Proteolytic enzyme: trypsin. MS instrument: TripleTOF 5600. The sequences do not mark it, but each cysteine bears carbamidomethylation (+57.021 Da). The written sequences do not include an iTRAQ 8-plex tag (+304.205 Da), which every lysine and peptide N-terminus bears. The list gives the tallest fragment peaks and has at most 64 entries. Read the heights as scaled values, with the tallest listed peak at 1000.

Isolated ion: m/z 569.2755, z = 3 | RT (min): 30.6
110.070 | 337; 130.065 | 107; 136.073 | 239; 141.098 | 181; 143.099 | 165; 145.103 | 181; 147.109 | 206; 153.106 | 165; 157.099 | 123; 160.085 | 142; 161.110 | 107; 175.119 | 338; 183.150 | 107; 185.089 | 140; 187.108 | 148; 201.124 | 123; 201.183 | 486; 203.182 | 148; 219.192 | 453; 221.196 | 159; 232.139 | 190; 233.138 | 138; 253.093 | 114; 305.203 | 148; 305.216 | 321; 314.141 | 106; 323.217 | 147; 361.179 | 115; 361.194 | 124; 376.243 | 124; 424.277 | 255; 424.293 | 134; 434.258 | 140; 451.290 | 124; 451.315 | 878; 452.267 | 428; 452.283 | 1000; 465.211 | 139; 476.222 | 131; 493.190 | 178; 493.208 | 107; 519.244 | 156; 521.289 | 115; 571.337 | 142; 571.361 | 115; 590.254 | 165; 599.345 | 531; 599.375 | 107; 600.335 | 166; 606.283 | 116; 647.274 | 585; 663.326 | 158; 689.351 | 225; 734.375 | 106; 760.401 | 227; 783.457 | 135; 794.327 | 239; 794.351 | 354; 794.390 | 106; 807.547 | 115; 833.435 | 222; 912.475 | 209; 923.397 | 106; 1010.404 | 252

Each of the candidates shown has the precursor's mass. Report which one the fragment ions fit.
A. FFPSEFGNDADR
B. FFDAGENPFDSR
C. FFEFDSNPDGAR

Pick A, FFPSEFGNDADR.

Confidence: 99%
Peak assignments:
175.119 y1+
361.179 y3+
424.293 a1+
452.283 b1+
571.361 a2+
590.254 y5+
599.345 b2+
647.274 y6+
794.351 y7+
912.475 b5+
923.397 y8+
1010.404 y9+